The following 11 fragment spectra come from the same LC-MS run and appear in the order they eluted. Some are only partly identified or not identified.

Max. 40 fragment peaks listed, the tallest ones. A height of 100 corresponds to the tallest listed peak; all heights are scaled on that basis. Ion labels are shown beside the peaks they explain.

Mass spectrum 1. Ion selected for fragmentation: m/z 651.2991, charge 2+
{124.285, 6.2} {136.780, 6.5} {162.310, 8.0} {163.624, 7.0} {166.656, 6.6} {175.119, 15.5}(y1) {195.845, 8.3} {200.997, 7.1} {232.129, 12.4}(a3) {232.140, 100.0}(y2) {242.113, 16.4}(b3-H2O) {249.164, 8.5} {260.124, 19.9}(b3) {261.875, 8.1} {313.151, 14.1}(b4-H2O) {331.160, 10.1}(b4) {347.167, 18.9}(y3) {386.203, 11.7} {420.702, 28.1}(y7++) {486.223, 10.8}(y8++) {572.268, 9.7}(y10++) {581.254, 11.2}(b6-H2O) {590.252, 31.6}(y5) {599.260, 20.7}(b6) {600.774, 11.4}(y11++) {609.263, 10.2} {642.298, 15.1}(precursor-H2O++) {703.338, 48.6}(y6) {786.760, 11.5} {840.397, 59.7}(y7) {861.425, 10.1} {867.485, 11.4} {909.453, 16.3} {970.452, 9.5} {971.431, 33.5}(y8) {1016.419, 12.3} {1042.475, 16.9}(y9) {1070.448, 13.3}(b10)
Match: TGTAMHINEN(deam)GR - very strong
Monoisotopic mass: 1300.5830 Da

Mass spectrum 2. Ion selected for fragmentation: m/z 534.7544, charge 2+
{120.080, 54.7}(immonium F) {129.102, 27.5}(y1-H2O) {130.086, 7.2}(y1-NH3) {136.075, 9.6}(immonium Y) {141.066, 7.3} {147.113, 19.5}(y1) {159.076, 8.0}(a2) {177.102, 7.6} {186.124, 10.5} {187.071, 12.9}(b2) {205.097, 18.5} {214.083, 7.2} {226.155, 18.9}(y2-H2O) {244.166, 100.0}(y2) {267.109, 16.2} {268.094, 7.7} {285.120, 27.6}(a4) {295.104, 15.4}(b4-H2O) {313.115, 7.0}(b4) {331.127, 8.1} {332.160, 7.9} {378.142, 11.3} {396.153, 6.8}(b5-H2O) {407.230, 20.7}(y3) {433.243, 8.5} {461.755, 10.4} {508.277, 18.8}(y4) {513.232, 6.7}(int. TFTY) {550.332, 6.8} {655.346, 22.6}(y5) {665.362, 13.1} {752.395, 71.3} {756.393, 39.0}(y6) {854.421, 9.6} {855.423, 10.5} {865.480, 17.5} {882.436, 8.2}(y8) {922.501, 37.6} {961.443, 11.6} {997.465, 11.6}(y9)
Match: ADGS(-h2o)TFTYPK - strong
Monoisotopic mass: 1067.4924 Da

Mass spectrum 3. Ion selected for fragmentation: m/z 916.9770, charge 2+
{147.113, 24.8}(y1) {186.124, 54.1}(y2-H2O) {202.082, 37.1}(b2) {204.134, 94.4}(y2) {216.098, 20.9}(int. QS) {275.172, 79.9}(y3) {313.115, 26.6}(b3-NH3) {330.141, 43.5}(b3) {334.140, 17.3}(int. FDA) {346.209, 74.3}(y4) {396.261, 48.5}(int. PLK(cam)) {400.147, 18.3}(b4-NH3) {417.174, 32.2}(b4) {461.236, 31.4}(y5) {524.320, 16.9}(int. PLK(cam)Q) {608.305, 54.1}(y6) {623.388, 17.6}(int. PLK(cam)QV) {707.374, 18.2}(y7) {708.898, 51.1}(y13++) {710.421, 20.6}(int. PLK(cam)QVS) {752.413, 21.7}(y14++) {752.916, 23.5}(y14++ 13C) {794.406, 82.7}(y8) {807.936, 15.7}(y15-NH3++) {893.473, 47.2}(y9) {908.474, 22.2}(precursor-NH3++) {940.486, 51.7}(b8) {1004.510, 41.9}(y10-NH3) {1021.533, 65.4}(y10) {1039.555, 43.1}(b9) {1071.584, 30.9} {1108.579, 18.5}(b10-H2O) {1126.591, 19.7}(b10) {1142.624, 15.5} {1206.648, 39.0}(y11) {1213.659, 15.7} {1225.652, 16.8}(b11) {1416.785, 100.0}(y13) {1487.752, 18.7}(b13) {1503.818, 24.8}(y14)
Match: SNQSPLK(cam)QVSVFDAAGK - moderate

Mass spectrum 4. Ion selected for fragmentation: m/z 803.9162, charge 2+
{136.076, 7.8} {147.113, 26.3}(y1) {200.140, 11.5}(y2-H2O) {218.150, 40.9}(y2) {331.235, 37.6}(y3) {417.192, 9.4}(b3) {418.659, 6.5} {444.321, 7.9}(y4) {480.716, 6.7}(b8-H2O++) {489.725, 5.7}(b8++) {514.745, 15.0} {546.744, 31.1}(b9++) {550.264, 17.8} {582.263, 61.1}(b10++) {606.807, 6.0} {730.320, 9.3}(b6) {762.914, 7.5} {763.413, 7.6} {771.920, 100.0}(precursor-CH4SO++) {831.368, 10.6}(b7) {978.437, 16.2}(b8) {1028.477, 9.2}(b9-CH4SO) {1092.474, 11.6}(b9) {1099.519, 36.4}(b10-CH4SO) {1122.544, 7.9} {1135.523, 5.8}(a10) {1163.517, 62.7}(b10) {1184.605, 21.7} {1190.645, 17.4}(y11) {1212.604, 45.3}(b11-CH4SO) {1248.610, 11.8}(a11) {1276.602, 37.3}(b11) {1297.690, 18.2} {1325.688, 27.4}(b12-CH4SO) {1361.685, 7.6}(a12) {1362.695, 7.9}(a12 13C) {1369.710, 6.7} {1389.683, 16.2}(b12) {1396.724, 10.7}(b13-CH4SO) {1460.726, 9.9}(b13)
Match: (ac)-AM(ox)RPSETFNAIIAK - moderate

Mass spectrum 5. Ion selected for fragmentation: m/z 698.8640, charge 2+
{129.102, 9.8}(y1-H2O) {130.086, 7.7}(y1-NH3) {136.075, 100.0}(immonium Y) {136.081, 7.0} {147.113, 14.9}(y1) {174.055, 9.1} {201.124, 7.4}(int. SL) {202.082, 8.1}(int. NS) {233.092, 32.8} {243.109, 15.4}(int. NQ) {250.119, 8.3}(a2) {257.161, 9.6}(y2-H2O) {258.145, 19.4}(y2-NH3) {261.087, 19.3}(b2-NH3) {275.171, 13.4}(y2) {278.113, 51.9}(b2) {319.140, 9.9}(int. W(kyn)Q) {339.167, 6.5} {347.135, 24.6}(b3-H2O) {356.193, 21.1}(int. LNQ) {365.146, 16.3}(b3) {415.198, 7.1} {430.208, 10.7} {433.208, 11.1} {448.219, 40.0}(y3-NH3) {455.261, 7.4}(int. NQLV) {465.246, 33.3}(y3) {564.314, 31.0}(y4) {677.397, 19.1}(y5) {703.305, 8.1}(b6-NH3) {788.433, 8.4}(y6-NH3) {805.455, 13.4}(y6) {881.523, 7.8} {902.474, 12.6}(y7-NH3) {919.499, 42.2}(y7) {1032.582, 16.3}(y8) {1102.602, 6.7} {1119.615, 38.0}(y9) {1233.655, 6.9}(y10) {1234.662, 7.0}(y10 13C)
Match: YNSLNQLVW(kyn)QK - strong
Monoisotopic mass: 1395.7147 Da

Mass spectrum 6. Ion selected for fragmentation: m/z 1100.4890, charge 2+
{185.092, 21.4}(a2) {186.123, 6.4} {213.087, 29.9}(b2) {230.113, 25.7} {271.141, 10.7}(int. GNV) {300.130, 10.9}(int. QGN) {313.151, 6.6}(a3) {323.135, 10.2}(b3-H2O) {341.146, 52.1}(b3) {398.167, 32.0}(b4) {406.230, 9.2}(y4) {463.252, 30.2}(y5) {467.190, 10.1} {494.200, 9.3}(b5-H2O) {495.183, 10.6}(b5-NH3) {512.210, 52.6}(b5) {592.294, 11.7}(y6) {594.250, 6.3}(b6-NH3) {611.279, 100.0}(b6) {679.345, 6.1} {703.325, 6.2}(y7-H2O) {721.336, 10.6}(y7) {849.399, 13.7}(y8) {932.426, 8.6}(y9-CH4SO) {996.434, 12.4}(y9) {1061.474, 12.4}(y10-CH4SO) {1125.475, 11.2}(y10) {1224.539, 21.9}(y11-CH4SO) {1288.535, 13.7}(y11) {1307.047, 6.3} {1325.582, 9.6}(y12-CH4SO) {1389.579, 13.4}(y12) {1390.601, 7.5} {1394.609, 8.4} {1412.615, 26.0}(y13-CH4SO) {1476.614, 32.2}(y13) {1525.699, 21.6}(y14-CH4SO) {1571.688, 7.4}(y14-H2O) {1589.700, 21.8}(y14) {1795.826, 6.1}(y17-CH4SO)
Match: (+26)-DAQGNVLSTYEM(ox)QEEGGTTK - strong
Monoisotopic mass: 2198.9638 Da

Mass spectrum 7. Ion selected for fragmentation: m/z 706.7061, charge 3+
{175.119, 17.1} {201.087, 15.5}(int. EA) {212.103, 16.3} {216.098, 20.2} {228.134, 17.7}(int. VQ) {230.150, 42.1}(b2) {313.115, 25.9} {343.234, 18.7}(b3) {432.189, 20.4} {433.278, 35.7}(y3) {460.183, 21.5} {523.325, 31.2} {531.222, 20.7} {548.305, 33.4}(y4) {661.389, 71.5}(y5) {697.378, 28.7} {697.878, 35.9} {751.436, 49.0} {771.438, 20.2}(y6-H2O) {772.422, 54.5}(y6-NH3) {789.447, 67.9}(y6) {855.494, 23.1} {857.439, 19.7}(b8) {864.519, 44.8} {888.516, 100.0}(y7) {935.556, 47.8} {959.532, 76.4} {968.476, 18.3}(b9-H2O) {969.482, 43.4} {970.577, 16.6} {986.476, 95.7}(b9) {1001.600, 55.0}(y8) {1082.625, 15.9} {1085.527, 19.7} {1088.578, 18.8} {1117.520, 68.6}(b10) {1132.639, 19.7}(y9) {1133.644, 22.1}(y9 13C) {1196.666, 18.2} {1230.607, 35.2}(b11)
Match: TKLEAEANEMLVQLDK(cam)TK - moderate; else TKLEAEANEMLVQLDKTK(cam) - very weak
Same sequence; the site is what is uncertain.

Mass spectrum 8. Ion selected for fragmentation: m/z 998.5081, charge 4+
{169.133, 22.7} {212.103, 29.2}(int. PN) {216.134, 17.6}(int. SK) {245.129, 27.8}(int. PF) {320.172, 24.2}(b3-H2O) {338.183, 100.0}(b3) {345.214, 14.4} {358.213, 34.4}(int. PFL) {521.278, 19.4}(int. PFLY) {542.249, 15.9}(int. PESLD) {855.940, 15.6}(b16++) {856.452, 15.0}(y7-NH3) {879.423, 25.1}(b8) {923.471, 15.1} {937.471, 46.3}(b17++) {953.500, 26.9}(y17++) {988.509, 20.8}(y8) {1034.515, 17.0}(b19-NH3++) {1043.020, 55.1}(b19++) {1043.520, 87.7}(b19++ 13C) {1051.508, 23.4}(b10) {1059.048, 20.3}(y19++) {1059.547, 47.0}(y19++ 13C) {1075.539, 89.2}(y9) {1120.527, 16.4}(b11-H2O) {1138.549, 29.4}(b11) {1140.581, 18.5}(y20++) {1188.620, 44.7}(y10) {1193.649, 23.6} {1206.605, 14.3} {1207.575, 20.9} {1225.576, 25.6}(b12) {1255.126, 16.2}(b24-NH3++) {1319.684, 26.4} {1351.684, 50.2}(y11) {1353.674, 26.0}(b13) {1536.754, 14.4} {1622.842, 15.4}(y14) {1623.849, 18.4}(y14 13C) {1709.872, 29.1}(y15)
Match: TVHPESLDTASSKPFLYPNPVSGTLYLSDQNQKVEK with an M+1 precursor - strong
Monoisotopic mass: 3989.0058 Da

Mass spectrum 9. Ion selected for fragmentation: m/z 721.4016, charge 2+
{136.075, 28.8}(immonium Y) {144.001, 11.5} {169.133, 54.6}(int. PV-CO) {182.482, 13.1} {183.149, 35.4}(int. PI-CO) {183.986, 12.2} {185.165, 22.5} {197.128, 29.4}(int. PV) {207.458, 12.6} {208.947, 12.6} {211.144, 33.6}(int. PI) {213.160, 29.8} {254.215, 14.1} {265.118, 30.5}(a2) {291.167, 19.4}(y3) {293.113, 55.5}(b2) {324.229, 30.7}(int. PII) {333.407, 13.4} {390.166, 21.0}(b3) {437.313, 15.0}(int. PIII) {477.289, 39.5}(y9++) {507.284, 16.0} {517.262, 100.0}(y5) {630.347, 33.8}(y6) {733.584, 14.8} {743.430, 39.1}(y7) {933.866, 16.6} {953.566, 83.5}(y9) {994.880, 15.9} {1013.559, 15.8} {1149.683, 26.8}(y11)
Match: YEPVPIIIPESGK - very strong
Monoisotopic mass: 1440.7864 Da

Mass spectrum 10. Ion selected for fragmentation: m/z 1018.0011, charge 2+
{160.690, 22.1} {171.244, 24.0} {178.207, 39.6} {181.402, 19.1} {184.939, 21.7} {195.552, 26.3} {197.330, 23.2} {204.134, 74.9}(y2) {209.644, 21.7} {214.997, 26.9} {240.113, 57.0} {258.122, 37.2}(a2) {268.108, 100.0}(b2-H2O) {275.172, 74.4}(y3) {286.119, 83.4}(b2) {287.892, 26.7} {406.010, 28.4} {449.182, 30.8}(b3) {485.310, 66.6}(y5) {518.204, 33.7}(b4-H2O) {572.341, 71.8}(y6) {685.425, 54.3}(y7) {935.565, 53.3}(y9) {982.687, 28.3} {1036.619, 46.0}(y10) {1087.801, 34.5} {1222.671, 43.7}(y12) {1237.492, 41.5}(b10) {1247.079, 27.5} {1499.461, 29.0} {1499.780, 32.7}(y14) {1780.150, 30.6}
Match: (ac)-GWYSYNADTHIISPIAGK - moderate

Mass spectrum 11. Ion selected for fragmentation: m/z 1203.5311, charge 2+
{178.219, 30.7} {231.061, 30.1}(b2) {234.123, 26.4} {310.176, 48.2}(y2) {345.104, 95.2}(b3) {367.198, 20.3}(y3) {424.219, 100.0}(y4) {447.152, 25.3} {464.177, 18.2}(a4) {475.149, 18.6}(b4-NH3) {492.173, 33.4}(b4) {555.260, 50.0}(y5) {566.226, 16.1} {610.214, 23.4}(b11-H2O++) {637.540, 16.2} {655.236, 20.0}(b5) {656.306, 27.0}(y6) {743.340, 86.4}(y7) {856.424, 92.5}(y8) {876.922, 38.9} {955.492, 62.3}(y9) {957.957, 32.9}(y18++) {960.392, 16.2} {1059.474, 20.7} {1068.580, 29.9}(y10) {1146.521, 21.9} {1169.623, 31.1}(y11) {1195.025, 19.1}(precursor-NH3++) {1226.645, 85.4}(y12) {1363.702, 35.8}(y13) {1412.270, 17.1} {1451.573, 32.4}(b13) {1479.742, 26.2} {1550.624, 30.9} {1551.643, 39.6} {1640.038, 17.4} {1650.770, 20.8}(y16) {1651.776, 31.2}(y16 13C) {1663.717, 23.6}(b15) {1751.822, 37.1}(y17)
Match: N(deam)DNFYTGDDHGTLVLSTMGGYK - strong; else NDN(deam)FYTGDDHGTLVLSTMGGYK - very weak
Same sequence; the site is what is uncertain.
Monoisotopic mass: 2405.0482 Da

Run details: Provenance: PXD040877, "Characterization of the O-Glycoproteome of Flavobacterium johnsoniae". The analysed material came from Flavobacterium johnsoniae UW101. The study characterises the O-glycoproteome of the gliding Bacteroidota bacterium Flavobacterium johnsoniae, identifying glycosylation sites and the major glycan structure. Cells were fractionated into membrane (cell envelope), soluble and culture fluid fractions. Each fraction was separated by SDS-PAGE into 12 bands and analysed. Recorded for this sample: strain: UW101; extract: SDS-PAGE gel bands, trypsin digest. The protease here was trypsin. Measurements were performed with Orbitrap Fusion Lumos as the instrument.